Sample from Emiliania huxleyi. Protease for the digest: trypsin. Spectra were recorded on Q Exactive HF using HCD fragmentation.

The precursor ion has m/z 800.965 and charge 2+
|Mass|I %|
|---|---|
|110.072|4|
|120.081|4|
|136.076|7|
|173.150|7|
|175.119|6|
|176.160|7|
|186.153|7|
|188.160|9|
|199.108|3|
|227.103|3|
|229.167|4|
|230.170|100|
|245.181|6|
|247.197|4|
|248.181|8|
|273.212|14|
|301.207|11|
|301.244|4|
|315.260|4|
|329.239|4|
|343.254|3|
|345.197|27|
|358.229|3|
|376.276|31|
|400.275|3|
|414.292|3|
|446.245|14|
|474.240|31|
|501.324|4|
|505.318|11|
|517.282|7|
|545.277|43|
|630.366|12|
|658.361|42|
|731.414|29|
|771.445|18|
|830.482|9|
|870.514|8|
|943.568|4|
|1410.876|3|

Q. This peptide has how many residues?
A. Peptide length = 10 residues.

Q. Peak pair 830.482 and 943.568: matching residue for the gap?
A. Taking the difference yields 113.086, in agreement with leucine or isoleucine (L/I), residue mass 113.084.

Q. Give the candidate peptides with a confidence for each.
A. [TMT6plex]-DEAIIVPEEK[TMT6plex]
Confidence: 0.99

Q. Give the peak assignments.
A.
230.17 intact tag
545.28 b3
658.36 b4
474.24 b2
376.28 y1
731.41 y4
345.20 b1
771.45 b5
446.25 a2
630.37 a4
505.32 y2
830.48 y5
870.51 b6
517.28 a3
943.57 y6
227.10 int. PE
199.11 int. PE-CO

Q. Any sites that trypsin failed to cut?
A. None.